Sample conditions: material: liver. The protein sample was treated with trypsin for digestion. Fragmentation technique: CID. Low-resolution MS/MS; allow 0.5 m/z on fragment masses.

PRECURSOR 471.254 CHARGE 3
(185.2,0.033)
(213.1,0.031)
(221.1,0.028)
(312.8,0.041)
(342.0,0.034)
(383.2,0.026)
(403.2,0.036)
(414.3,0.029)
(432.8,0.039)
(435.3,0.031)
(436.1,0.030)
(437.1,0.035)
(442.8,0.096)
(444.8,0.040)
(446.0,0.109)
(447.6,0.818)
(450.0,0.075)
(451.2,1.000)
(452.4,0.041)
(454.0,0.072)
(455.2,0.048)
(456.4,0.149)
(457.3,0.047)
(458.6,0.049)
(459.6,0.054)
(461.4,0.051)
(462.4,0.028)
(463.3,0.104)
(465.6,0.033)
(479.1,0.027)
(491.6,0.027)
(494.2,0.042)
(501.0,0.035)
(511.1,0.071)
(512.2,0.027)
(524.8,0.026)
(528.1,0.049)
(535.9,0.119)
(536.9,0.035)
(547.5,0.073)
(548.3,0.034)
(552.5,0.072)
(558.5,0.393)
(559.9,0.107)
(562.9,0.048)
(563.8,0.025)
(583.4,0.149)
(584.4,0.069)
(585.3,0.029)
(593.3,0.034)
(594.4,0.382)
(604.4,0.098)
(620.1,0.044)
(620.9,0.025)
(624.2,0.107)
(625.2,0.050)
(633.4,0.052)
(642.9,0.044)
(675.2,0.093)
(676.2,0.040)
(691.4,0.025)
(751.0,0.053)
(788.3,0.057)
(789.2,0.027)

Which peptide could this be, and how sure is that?
(+57.02)-FHADFLLQHVK - 0.85

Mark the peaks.
383.2,y3+
511.1,y4+
624.2,y5+
442.8,y7++
535.9,y9++
604.4,y10++
342.0,b2+
528.1,b4+
675.2,b5+
788.3,b6+
451.2,b7++
583.4,b9++
512.2,y4+ isotope
625.2,y5+ isotope
676.2,b5+ isotope
789.2,b6+ isotope

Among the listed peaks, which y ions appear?
y3, y4, y5, y7, y9 and y10.

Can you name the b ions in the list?
b2, b4, b5, b6, b7 and b9.

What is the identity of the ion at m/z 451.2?
At m/z 451.2: b7++, corresponding to the first 7 residues (FHADFLL), charge 2+.

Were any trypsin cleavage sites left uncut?
No.